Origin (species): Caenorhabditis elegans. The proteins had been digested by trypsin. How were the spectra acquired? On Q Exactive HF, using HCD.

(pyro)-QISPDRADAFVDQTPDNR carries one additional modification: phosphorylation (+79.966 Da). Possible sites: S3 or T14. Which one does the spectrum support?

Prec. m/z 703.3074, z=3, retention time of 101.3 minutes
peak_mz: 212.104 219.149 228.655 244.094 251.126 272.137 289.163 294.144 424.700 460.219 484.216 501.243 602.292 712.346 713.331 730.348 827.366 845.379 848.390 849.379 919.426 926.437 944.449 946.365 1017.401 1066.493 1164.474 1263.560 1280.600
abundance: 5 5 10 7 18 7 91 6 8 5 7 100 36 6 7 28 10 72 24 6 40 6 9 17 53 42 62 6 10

The site is S3, that is, (pyro)-QIS(ph)PDRADAFVDQTPDNR. y7 at 845.379, b9 at 1017.401 and b10 at 1164.474: consistent with S3, not with T14.

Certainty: almost certain
Peak assignments: 244.094 is int DQ, 251.126 is y4++, 272.137 is y2-NH3, 289.163 is y2, 294.144 is b3-H3PO4, 424.700 is b8-H3PO4++, 460.219 is b9-H3PO4++, 484.216 is y4-NH3, 501.243 is y4, 602.292 is y5, 712.346 is y6-H2O, 713.331 is y6-NH3, 730.348 is y6, 827.366 is y7-H2O, 845.379 is y7, 848.390 is b8-H3PO4, 919.426 is b9-H3PO4, 926.437 is y8-H2O, 944.449 is y8, 946.365 is b8, 1017.401 is b9, 1066.493 is b10-H3PO4, 1164.474 is b10, 1263.560 is b11, 1280.600 is b12-H3PO4